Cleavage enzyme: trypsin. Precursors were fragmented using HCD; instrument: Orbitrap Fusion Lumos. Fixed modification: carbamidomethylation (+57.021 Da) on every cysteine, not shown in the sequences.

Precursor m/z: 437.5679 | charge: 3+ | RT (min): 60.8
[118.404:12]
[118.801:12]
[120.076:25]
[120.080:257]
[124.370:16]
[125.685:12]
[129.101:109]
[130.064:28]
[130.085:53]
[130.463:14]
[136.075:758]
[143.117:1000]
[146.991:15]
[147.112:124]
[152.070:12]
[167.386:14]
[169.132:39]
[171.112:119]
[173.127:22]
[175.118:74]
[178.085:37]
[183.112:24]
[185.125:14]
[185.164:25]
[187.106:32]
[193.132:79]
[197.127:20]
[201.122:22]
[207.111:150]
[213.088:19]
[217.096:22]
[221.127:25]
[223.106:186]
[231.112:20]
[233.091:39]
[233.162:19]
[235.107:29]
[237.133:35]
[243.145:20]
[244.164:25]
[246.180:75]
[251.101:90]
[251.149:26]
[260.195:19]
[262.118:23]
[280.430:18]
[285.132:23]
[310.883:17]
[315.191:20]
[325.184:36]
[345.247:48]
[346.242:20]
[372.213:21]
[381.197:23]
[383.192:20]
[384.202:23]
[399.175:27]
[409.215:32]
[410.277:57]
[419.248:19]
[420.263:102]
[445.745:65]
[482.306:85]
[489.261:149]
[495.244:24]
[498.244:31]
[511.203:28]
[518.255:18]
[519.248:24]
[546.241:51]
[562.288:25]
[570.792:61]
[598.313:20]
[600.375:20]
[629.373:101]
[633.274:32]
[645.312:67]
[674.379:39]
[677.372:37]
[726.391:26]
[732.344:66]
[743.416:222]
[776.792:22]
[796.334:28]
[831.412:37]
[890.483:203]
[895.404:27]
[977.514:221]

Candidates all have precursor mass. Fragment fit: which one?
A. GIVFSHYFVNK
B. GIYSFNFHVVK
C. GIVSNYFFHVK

B, which is GIYSFNFHVVK. Tally of matched b and y ions: 3 for A, 15 for B and 5 for C.

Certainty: very high
Interpreted peaks:
- Imm-F, 120.080
- y1-H2O+, 129.101
- y1-NH3+, 130.085
- Imm-Y, 136.075
- a2+, 143.117
- y1+, 147.112
- b2+, 171.112
- y3++, 173.127
- internal SF-CO, 207.111
- internal SF-H2O, 217.096
- internal YS-CO, 223.106
- internal YS-H2O, 233.091
- internal SF, 235.107
- internal HV, 237.133
- y2+, 246.180
- internal YS, 251.101
- internal FN, 262.118
- internal FH, 285.132
- y5++, 315.191
- y3+, 345.247
- y6++, 372.213
- internal FHV, 384.202
- internal NFH, 399.175
- y7++, 445.745
- y4+, 482.306
- y8++, 489.261
- internal NFHV, 498.244
- internal FNFH, 546.241
- y9++, 570.792
- y5+, 629.373
- y6-NH3+, 726.391
- y6+, 743.416
- y7+, 890.483
- y8+, 977.514